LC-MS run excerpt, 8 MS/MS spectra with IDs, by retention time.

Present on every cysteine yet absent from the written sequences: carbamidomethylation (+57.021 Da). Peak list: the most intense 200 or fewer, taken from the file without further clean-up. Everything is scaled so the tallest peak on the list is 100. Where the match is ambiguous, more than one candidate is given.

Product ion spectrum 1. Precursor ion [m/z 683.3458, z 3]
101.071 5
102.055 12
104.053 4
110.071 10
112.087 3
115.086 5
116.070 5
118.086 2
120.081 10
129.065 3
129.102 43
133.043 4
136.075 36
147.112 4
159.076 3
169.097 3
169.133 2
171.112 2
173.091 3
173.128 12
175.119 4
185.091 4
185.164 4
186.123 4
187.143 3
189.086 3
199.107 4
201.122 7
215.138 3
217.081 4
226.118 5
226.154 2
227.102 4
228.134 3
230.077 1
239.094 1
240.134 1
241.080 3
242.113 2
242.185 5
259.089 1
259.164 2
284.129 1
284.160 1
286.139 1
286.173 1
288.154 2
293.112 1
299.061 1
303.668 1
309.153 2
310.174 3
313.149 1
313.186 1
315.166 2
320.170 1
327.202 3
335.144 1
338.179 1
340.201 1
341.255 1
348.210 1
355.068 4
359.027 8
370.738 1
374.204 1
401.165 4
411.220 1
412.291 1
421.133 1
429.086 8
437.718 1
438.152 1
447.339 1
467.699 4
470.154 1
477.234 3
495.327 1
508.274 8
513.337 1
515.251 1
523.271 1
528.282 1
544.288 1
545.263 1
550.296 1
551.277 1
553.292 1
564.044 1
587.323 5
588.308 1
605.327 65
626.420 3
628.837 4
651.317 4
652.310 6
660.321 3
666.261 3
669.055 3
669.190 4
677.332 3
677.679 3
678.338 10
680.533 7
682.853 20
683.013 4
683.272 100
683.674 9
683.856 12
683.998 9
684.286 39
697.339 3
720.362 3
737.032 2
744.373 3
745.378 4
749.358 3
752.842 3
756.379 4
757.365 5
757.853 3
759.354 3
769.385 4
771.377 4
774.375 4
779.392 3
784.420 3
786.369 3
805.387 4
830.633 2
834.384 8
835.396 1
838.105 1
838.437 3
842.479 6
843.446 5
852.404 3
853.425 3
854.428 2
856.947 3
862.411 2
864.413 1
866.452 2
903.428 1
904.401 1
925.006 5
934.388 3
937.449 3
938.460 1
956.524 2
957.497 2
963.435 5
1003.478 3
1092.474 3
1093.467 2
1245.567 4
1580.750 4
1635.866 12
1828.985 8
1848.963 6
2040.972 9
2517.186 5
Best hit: IKVATLNSEEENDPPTYK
Probability correct: 0.99
Lower-ranked matches: none found
Matched intensity: 24%
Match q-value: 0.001
Observed mass: 2047.016 Da
Order not fixed by the main ion series: I1-K2, S8-E9, E11-D13
Identified fragments: 605.327 is y5 | 129.102 is y1-H2O | 136.075 is imm Y | 102.055 is imm E | 508.274 is y4 | 963.435 is y8 | 242.185 is b2 | 147.112 is y1 | 677.332 is prec-H2O^3 | 626.420 is b6 | 310.174 is y2 | 1092.474 is y9 | 315.166 is int LNS | 1093.467 is y9 13C | 513.337 is b5 | 370.738 is b7^2 | 412.291 is b4 | 495.327 is b5-H2O | 341.255 is b3 | 411.220 is y3 | 286.173 is int ATL

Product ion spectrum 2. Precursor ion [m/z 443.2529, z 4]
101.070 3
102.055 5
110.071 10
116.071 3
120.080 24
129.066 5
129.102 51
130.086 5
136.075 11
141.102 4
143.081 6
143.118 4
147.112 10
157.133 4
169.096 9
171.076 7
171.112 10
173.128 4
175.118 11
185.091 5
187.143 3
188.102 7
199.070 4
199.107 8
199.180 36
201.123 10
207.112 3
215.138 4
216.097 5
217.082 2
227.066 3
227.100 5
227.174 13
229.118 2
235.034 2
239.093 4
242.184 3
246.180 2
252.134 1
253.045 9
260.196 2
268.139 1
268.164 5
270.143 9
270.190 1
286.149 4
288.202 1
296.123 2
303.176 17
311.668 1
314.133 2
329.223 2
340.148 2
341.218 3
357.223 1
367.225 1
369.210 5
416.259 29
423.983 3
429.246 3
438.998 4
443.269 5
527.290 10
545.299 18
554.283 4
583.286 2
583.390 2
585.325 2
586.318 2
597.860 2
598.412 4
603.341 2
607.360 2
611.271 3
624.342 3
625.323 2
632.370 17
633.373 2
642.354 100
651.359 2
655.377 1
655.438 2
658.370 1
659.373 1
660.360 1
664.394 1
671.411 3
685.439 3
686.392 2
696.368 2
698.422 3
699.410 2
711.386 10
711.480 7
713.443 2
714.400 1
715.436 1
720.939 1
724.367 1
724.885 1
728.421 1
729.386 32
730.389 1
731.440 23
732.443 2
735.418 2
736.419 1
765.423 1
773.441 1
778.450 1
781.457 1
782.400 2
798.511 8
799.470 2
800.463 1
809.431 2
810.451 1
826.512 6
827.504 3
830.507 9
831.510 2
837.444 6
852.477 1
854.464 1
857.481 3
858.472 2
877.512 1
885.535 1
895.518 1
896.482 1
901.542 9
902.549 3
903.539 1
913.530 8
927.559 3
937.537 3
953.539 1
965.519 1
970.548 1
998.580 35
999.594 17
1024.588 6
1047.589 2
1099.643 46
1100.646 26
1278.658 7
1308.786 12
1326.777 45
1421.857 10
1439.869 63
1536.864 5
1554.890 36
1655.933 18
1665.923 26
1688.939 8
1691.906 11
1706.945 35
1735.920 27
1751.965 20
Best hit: NTDLSRILKSPEIQR
Probability correct: 0.99
Lower-ranked matches: none found
Matched intensity: 43%
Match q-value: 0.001
Observed mass: 1768.982 Da
Order not fixed by the main ion series: S5-L8
Identified fragments: 642.354 is y5 | 1439.869 is y12 | 1326.777 is y11 | 199.180 is int IL-CO | 1554.890 is y13 | 729.386 is y6 | 416.259 is y3 | 1655.933 is y14 | 545.299 is y4 | 303.176 is y2 | 227.174 is int IL | 175.118 is y1 | 201.123 is int LS | 1421.857 is y12-H2O | 527.290 is y4-H2O | 199.107 is int PE-CO | 188.102 is a2 | 102.055 is imm E | 216.097 is b2 | 227.100 is int PE | 185.091 is int SP | 286.149 is y2-NH3 | 438.998 is prec-NH3^4 | 199.070 is b2-NH3 | 173.128 is int LS-CO | 101.070 is imm Q | 857.481 is y7 | 624.342 is y5-H2O | 429.246 is y7^2 | 242.184 is int LK | 217.082 is int TD | 229.118 is int DL | 314.133 is int SPE | 625.323 is y5-NH3 | 296.123 is int SPE-H2O | 270.190 is int RI | 357.223 is int LSR | 896.482 is b8-NH3 | 655.377 is y11-NH3^2 | 953.539 is y8-NH3 | 730.389 is y6 13C

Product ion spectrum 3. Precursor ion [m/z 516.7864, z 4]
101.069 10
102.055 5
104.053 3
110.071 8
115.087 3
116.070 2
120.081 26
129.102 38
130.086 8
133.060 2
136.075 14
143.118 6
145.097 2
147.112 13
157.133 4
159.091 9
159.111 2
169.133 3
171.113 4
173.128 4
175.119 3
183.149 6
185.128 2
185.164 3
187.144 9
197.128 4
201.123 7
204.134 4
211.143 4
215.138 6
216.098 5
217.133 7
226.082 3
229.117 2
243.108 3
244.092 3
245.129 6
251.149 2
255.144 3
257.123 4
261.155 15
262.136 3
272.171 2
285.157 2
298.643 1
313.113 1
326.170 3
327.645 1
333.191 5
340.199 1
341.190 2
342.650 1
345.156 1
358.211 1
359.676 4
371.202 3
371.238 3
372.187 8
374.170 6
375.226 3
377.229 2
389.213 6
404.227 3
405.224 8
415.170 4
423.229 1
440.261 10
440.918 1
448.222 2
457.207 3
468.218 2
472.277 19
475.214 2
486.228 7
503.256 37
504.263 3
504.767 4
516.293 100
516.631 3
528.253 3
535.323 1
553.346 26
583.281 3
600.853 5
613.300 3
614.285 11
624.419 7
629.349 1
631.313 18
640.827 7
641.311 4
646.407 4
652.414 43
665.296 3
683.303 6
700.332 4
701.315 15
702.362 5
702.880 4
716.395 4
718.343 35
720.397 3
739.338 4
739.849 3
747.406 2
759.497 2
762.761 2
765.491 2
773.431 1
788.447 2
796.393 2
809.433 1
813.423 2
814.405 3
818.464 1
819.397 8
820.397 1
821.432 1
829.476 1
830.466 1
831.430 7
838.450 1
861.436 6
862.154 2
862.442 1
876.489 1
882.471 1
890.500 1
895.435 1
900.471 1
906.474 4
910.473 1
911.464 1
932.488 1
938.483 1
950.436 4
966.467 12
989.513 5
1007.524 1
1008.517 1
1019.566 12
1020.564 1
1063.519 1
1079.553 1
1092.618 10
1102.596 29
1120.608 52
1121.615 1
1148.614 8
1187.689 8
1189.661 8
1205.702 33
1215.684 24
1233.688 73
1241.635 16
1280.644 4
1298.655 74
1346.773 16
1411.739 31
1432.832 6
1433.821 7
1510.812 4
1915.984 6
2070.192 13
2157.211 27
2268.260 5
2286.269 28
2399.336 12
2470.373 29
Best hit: LPGHLKPFETLLSQNQGGK
Probability correct: 0.99
Lower-ranked matches: none found
Matched intensity: 42%
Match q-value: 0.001
Observed mass: 2063.116 Da
Order not fixed by the main ion series: L1-P2, G3-H4, L5-K6, P7-E9
Identified fragments: 1233.688 is b11 | 1120.608 is b10 | 129.102 is y1-H2O | 503.256 is y5 | 718.343 is y7 | 1205.702 is a11 | 1102.596 is b10-H2O | 120.081 is imm F | 1215.684 is b11-H2O | 631.313 is y6 | 1346.773 is b12 | 701.315 is y7-NH3 | 261.155 is y3 | 147.112 is y1 | 1019.566 is b9 | 614.285 is y6-NH3 | 1092.618 is a10 | 372.187 is y4-NH3 | 405.224 is b4 | 110.071 is imm H | 130.086 is y1-NH3 | 831.430 is y8 | 1433.821 is b13 | 486.228 is y5-NH3 | 374.170 is int PFE | 389.213 is y4 | 183.149 is a2 | 102.055 is imm E | 646.407 is b6 | 204.134 is y2 | 359.676 is y7^2 | 700.332 is y7-H2O | 211.143 is b2 | 243.108 is int QGG | 814.405 is y8-NH3 | 504.263 is y5 13C | 371.202 is y4-H2O | 475.214 is int PFET | 813.423 is y8-H2O | 377.229 is a4 | 838.450 is b15^2 | 1121.615 is b10 13C | 1020.564 is b9 13C

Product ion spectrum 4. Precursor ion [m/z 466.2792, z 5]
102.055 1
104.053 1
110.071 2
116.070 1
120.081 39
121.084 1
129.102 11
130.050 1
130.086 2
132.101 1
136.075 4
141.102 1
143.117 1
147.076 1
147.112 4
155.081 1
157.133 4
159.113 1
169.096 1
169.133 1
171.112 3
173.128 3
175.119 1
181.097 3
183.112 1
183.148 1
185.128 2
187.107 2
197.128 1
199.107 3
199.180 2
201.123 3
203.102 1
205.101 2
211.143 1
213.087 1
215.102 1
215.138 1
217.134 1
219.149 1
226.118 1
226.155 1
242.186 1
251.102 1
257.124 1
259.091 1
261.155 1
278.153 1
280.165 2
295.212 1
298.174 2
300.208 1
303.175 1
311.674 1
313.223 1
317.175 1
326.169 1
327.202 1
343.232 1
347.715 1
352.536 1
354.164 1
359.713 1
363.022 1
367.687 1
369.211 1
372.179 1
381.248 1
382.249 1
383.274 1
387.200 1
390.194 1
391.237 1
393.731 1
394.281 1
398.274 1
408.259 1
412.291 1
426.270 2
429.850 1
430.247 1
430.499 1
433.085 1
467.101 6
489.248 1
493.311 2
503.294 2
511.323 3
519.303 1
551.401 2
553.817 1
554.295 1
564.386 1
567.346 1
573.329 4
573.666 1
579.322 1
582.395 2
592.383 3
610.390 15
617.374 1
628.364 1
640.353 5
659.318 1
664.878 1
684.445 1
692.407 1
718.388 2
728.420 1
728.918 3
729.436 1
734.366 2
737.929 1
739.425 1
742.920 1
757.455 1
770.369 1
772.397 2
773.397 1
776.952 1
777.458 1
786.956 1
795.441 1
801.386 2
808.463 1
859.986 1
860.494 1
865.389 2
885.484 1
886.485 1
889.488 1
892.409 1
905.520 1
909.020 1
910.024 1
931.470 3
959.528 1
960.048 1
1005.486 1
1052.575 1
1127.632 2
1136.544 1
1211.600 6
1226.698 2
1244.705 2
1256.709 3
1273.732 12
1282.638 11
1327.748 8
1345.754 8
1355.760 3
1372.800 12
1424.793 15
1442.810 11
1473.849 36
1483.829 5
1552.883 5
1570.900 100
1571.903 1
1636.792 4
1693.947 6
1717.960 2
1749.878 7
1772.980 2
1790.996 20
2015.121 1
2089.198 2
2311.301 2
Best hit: ALKPTVFPTVPRLLNRVYDK
Probability correct: 0.90
Lower-ranked matches: none found
Matched intensity: 60%
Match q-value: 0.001
Observed mass: 2326.360 Da
Order not fixed by the main ion series: A1-L2, P4-T5, P11-D19
Identified fragments: 1570.900 is y13 | 120.081 is imm F | 1473.849 is y12 | 610.390 is b6 | 1372.800 is y11 | 1273.732 is y10 | 129.102 is y1-H2O | 1552.883 is y13-H2O | 157.133 is a2 | 573.329 is y14^3 | 147.112 is y1 | 136.075 is imm Y | 201.123 is int TV | 511.323 is b5 | 199.107 is int PT | 173.128 is int TV-CO | 181.097 is int PT-H2O | 171.112 is int PT-CO | 1256.709 is y10-NH3 | 728.918 is y12-NH3^2 | 592.383 is b6-H2O | 426.270 is int KPTV | 130.086 is y1-NH3 | 280.165 is int PTV-H2O | 298.174 is int PTV | 1717.960 is y14 | 185.128 is b2 | 493.311 is b5-H2O | 582.395 is a6 | 573.666 is y14^3 13C | 2015.121 is y17 | 728.420 is y12-H2O^2 | 197.128 is b4-NH3^2 | 1571.903 is y13 13C | 628.364 is y10-H2O^2 | 519.303 is b10-NH3^2 | 121.084 is imm F 13C | 327.202 is int KPT | 242.186 is int LK | 226.155 is int KP | 889.488 is y7-H2O | 183.112 is int TV-H2O | 757.455 is b7 | 909.020 is y15^2 | 295.212 is b3-H2O | 383.274 is int RLL | 776.952 is y13-H2O^2 | 313.223 is b3

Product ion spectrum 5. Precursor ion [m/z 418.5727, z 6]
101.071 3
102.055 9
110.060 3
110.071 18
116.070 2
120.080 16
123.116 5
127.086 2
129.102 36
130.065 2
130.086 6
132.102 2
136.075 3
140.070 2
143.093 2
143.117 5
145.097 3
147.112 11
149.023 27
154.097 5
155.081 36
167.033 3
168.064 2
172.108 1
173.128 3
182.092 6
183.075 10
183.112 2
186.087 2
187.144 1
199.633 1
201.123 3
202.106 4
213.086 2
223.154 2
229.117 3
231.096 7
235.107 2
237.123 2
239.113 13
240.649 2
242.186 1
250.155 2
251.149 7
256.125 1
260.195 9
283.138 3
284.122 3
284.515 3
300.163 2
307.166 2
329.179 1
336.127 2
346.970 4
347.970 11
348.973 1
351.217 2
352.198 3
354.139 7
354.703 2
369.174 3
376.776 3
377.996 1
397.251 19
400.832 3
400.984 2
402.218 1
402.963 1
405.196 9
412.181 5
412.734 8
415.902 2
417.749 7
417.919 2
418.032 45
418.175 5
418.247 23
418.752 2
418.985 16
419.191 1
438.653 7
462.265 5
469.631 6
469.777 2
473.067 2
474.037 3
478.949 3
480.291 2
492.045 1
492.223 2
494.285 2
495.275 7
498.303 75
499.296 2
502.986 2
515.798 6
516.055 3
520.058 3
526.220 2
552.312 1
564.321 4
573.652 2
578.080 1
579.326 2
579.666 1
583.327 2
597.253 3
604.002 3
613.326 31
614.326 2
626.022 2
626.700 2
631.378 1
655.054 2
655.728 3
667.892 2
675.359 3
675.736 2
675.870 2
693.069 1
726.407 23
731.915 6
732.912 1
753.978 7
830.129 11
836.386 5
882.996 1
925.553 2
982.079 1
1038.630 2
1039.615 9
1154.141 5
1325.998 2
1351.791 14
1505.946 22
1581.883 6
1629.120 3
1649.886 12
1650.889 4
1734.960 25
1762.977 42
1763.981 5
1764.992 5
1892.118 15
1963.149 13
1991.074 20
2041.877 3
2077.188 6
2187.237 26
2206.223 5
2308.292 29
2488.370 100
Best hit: QATENAKEEVKRILGLLDTHLK
Probability correct: 0.99
Lower-ranked matches: none found
Matched intensity: 45%
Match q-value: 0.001
Observed mass: 2505.393 Da
Order not fixed by the main ion series: Q1-A2, K7-E9, K11-L16
Identified fragments: 498.303 is y4 | 1762.977 is b16-H2O | 129.102 is y1-H2O | 613.326 is y5 | 726.407 is y6 | 1505.946 is y13 | 1991.074 is b18-H2O | 397.251 is y3 | 110.071 is imm H | 1892.118 is y16 | 1963.149 is y17 | 239.113 is int TH | 1649.886 is b15-H2O | 147.112 is y1 | 183.075 is b2-NH3 | 102.055 is imm E | 260.195 is y2 | 251.149 is int HL | 354.139 is int DTH | 231.096 is int TE | 469.631 is y12^3 | 130.086 is y1-NH3 | 2077.188 is y18 | 182.092 is b2-H2O | 1764.992 is b16-H2O 13C2 | 2206.223 is y19 | 1763.981 is b16-H2O 13C | 412.181 is b4-H2O | 1154.141 is y20^2 | 1650.889 is b15-H2O 13C | 352.198 is int THL | 284.122 is b3-NH3 | 229.117 is int EV | 283.138 is b3-H2O | 597.253 is b6-H2O | 101.071 is a1 | 201.123 is int EV-CO | 526.220 is b5-H2O | 354.703 is y6-H2O^2 | 307.166 is y5^2 | 480.291 is y4-H2O | 492.223 is b9-H2O^2 | 186.087 is int NA | 655.054 is y17^3 | 213.086 is int TE-H2O | 240.649 is y4-H2O^2 | 614.326 is y5 13C | 223.154 is int HL-CO | 336.127 is int DTH-H2O | 172.108 is a2 | 329.179 is int AKE | 242.186 is y2-H2O | 631.378 is y16^3 | 982.079 is y17^2 | 693.069 is y18^3

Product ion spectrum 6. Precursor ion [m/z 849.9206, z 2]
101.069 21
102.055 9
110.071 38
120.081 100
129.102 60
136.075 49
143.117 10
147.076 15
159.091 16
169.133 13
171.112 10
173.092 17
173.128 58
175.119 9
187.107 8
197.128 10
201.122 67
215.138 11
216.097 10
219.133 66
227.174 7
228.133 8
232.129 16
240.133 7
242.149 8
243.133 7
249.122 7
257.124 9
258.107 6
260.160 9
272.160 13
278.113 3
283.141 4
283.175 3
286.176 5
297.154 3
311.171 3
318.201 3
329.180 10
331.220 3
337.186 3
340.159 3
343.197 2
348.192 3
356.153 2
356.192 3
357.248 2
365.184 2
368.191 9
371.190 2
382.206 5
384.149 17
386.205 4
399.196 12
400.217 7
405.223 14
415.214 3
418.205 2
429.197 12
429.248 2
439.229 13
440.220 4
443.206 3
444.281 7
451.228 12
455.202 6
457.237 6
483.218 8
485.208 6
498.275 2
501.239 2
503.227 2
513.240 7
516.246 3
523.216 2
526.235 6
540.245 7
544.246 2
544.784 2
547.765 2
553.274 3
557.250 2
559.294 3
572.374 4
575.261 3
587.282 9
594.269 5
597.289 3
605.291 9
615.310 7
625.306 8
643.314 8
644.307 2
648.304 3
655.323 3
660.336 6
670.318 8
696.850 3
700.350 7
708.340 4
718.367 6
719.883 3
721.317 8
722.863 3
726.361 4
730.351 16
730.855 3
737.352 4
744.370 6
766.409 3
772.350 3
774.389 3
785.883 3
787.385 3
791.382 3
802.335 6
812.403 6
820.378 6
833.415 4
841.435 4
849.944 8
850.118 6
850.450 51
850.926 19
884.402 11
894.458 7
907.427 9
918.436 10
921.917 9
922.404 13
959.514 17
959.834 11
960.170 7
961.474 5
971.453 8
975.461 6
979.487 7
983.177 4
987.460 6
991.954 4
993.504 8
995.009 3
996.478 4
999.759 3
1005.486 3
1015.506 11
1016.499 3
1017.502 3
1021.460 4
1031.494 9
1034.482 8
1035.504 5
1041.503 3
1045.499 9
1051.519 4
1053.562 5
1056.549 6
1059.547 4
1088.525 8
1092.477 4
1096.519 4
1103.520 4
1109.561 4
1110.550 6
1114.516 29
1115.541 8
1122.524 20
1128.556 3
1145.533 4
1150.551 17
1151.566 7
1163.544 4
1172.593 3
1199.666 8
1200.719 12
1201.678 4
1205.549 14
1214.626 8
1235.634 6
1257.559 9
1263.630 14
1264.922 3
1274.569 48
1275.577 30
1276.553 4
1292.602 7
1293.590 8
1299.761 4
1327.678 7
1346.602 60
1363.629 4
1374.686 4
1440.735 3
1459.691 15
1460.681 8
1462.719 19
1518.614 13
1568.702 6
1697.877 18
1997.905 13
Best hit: TVAGGAWTYNTTSAVTV
Probability correct: 0.99
Lower-ranked matches: none found
Matched intensity: 21%
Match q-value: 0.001
Observed mass: 1697.827 Da
Order not fixed by the main ion series: T1-V2, T12-A14, T16-V17
Identified fragments: 201.122 is b2 | 219.133 is y2 | 173.128 is a2 | 136.075 is imm Y | 1122.524 is b11 | 159.091 is imm W | 1205.549 is b12-H2O | 439.229 is b6-H2O | 272.160 is b3 | 329.180 is b4 | 368.191 is b5-H2O | 257.124 is int AGGA | 907.427 is b9 | 625.306 is b7-H2O | 228.133 is int VAG | 643.314 is b7 | 457.237 is b6 | 744.370 is b8 | 1363.629 is b14-H2O | 386.205 is b5 | 1021.460 is b10 | 774.389 is y8-H2O | 311.171 is b4-H2O | 318.201 is y3

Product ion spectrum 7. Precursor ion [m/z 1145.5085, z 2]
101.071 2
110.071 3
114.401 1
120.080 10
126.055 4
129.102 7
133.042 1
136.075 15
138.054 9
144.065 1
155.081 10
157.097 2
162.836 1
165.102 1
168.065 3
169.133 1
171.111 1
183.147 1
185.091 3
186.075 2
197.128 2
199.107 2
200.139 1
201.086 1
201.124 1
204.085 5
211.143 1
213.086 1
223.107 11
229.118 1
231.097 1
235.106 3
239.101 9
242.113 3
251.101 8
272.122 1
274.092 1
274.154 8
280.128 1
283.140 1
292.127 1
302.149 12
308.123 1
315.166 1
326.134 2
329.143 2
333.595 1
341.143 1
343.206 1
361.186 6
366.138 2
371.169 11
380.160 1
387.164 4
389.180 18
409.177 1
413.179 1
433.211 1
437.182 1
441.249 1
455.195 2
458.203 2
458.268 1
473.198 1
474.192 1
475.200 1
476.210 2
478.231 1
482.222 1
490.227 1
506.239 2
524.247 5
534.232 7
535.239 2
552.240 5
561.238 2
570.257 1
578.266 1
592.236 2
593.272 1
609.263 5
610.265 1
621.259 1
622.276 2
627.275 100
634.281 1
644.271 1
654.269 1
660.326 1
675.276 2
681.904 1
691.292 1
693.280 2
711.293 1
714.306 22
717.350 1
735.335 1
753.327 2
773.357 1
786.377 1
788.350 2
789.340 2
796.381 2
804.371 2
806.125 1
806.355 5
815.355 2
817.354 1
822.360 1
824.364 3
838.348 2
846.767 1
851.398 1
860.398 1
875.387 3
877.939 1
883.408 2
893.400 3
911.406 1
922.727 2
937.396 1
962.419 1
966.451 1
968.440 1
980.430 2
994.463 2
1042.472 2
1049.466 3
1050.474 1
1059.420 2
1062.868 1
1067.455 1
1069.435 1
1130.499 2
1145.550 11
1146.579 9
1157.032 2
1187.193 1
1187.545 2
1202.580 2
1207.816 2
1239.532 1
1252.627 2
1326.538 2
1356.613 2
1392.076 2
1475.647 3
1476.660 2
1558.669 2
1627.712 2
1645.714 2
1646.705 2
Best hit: TTSGYSGGLSSSYGGLTSPGFSYG
Probability correct: 0.90
Lower-ranked matches: none found
Matched intensity: 57%
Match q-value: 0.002
Observed mass: 2289.002 Da
Order not fixed by the main ion series: T1-G7, S11-Y13, G14-L16, P19-G20, Y23-G24
Identified fragments: 627.275 is y6 | 714.306 is y7 | 389.180 is int SPGF | 136.075 is imm Y | 302.149 is int PGF | 223.107 is int YS-CO | 120.080 is imm F | 155.081 is int PG | 239.101 is y2 | 251.101 is int YS | 552.240 is int PGFSY | 609.263 is y6-H2O | 806.355 is b9-H2O | 185.091 is b2-H2O | 242.113 is int SPG | 893.400 is b10-H2O | 824.364 is b9 | 1475.647 is b16 | 235.106 is int FS | 1187.545 is y12-H2O | 815.355 is y8 | 1646.705 is b18-H2O 13C | 796.381 is a9 | 326.134 is y3 | 1645.714 is b18-H2O | 1476.660 is b16 13C | 329.143 is b4-H2O | 980.430 is b11-H2O | 1558.669 is b17-H2O | 883.408 is a10 | 693.280 is b8-H2O | 455.195 is y4-H2O | 1042.472 is y11 | 473.198 is y4 | 1067.455 is b12-H2O | 292.127 is int GFS | 911.406 is b10 | 610.265 is y6-H2O 13C | 315.166 is int SGGL | 272.122 is b3-H2O | 711.293 is b8 | 654.269 is b7 | 171.111 is int GL | 201.124 is int LS | 308.123 is y3-H2O

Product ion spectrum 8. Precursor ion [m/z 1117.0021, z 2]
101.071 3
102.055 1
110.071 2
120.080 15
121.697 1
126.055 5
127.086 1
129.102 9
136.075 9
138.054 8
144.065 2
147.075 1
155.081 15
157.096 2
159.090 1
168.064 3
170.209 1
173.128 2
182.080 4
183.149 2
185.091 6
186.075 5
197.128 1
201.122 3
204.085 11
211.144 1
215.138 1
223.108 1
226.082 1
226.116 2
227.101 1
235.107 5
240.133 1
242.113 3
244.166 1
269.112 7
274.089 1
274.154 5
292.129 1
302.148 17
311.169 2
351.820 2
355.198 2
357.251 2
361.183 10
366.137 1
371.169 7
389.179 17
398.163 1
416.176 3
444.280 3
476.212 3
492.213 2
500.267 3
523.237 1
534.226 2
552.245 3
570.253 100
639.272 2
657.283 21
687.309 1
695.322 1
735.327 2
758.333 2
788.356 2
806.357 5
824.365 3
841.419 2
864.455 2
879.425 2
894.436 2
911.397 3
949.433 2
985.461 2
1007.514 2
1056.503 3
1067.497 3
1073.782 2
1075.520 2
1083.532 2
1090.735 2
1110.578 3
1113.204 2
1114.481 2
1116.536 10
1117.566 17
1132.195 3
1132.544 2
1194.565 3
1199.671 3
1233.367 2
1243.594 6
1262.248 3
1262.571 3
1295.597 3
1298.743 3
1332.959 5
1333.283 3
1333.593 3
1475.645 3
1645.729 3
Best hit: TTSGYSGGLSSSYGGLTSPGFSY
Probability correct: 0.90
Lower-ranked matches: none found
Matched intensity: 55%
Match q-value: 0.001
Observed mass: 2231.990 Da
Order not fixed by the main ion series: T1-L9, S11-Y13, G14-L16, P19-G20
Identified fragments: 570.253 is y5 | 657.283 is y6 | 389.179 is int SPGF | 302.148 is int PGF | 155.081 is int PG | 120.080 is imm F | 136.075 is imm Y | 269.112 is y2 | 185.091 is b2-H2O | 235.107 is int FS | 806.357 is b9-H2O | 182.080 is y1 | 201.122 is int LS | 552.245 is y5-H2O | 911.397 is b10 | 242.113 is int SPG | 824.365 is b9 | 1475.645 is b16 | 416.176 is y3 | 1645.729 is b18-H2O | 985.461 is y10 | 758.333 is y7 | 639.272 is y6-H2O | 173.128 is int LS-CO | 492.213 is b5-H2O | 292.129 is int GFS | 215.138 is int LT | 197.128 is int LT-H2O | 398.163 is y3-H2O | 127.086 is int PG-CO

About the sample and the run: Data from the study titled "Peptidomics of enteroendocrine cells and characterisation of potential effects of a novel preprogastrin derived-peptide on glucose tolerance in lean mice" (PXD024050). Sample origin: Mus musculus. There was no protease digestion in this experiment. The measurements were made on Q Exactive.